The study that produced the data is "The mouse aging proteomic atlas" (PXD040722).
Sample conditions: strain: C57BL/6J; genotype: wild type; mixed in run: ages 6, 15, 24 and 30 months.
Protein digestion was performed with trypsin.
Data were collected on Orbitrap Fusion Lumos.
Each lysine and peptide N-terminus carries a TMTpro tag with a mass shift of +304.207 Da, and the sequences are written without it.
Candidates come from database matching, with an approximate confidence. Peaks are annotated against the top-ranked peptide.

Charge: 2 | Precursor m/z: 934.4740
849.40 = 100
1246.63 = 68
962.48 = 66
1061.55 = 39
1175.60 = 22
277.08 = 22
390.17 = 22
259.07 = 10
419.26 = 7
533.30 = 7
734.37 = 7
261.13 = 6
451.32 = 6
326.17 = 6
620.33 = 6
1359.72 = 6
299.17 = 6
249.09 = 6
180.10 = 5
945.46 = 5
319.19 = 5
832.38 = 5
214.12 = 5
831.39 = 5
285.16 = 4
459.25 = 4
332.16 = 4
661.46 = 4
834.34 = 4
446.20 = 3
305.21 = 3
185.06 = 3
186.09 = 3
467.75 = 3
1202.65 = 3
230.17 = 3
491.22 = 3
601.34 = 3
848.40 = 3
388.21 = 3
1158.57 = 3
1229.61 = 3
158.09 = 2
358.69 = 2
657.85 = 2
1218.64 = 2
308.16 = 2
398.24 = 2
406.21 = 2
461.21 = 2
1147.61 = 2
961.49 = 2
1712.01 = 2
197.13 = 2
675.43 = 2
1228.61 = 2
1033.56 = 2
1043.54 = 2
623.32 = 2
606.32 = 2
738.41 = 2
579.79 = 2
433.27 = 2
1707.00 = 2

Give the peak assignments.
849.40	b5
1246.63	b9
962.48	b6
1061.55	b7
1175.60	b8
277.08	int(M(ox)E)
390.17	int(IM(ox)E)
259.07	int(M(ox)E-H2O)
419.26	b1
533.30	b2
734.37	b4
261.13	int(IM(ox))
620.33	b3
1359.72	b10
299.17	int(NAI)
249.09	int(M(ox)E-CO)
945.46	b6-NH3
832.38	b5-NH3
214.12	int(VN)
831.39	b5-H2O
285.16	int(VNA)
332.16	int(AIM(ox))
446.20	int(NAIM(ox))
305.21	cleaved tag
186.09	int(NA)
491.22	y4-H2O
1158.57	b8-NH3
1229.61	b9-NH3
158.09	int(NA-CO)
1218.64	a9
398.24	int(IVNA)
461.21	int(AIM(ox)E)
1147.61	a8
1228.61	b9-H2O
1033.56	a7
1043.54	b7-H2O

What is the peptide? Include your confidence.
1. NNSNDIVNAIM(ox)ELT (99%)

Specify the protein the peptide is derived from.
Nascent polypeptide-associated complex subunit alpha (Naca, Q60817), residues 201 to 214.

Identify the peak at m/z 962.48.
At m/z 962.48 the ion is b6, which denotes the first 6 residues (NNSNDI), charge 1+.

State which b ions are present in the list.
b1, b2, b3, b4, b5, b6, b7, b8, b9 and b10.

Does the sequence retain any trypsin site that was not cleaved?
No.